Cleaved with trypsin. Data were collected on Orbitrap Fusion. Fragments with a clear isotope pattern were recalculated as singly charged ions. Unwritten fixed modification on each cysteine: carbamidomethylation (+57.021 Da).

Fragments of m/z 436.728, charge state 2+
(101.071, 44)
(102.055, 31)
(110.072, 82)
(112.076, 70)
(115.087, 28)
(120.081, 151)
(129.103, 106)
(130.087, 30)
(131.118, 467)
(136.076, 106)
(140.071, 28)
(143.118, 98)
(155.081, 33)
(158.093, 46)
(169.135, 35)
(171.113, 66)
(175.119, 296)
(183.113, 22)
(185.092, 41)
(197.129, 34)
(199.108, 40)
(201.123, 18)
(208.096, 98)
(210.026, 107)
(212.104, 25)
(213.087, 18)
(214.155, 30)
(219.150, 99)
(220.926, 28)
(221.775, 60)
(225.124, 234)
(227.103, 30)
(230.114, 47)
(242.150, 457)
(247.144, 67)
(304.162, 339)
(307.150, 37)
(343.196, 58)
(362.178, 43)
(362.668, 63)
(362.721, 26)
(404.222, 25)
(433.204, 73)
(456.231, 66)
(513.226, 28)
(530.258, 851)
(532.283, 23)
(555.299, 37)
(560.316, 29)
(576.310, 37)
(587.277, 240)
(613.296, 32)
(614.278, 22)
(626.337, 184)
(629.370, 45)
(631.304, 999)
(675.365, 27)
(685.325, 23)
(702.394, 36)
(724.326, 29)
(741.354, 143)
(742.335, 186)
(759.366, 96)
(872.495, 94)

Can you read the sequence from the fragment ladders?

Neutral mass 871.441 Da (precursor m/z 436.728, 2+).

y-ion ladder, read starting at the C-terminus, from H2O plus a proton (19.018):
y1 175.119: +156.101 = R
y2 304.162: +129.043 = E
y3 433.204: +129.042 = E
y4 530.258: +97.054 = P
y5 631.304: +101.046 = T
y6 759.366: +128.062 = Q
From the last y ion to the whole peptide (MH+): 113.08 = L/I

b-ion ladder, read starting at the N-terminus, from a single proton (1.007):
b2 242.150: +241.143 = a gap that fits L/I + Q (order open)
b3 343.196: +101.046 = T

matched_peptide = LQTPEER; calculated_mass = 871.440 Da. These steps cannot tell L from I.

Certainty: very high
Fragment annotation: y1 at 175.119, y2 at 304.162, y3 at 433.204, y4 at 530.258, y5 at 631.304, y6 at 759.366, b2 at 242.150, b3 at 343.196, y1-NH3 at 158.093, y4-NH3 at 513.226, y5-H2O at 613.296, y5-NH3 at 614.278, y5-H2O++ at 307.150, y6-H2O at 741.354, y6-NH3 at 742.335, b2-NH3 at 225.124, a2 at 214.155, int. TP-CO at 171.113, int. TP at 199.108, int. QT-H2O at 212.104, int. PE at 227.103, int. QT at 230.114, imm Q at 101.071, imm E at 102.055